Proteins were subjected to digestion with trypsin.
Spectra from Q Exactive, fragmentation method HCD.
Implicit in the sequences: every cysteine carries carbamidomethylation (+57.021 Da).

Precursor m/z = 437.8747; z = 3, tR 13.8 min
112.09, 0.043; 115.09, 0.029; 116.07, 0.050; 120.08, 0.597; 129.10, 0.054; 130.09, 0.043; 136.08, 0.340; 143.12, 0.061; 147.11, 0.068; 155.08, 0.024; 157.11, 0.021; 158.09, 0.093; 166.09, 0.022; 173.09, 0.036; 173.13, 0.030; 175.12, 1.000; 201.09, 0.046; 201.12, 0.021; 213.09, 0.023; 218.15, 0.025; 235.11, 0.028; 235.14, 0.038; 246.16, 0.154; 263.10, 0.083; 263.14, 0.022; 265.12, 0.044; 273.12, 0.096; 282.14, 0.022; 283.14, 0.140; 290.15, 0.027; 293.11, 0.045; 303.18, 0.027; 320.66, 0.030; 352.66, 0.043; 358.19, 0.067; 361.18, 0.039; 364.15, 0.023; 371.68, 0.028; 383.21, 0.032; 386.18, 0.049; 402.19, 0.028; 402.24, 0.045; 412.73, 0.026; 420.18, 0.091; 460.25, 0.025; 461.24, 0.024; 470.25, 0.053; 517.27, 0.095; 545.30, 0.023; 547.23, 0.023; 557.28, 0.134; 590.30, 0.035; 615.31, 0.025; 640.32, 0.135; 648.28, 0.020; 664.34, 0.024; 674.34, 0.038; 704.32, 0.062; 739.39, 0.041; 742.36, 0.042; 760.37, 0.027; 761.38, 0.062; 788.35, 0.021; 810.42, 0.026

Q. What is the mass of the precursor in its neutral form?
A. That works out to 1310.602 Da: (m/z − 1.00728) × 3.

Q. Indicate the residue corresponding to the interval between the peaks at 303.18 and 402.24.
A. Gap 99.06: valine (V), residue mass 99.07.

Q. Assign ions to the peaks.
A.
| m/z | ion |
|---|---|
| 175.12 | y1 +R |
| 303.18 | y2 +Q |
| 402.24 | y3 +V |
| 517.27 | y4 +D |
| 664.34 | y5 +F |
| 547.23 | b4 |
| 157.11 | y1-H2O |
| 158.09 | y1-NH3 |
| 235.11 | FD-CO internal |
| 263.10 | FD internal |
| 364.15 | TFD internal |
| 112.09 | imm R-NH3 |
| 120.08 | imm F |

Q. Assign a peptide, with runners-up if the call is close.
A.
1. RM[Oxidation]ENTFDVQR [99%]

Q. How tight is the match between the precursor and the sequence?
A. Calc. m/z 437.8752, error -1.1 ppm.

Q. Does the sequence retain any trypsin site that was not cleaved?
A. 1, after R1.

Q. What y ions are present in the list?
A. y1, y2, y3, y4 and y5.

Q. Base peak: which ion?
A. Assignment for m/z 175.12: y1, i.e. the last residue (R), charge 1+.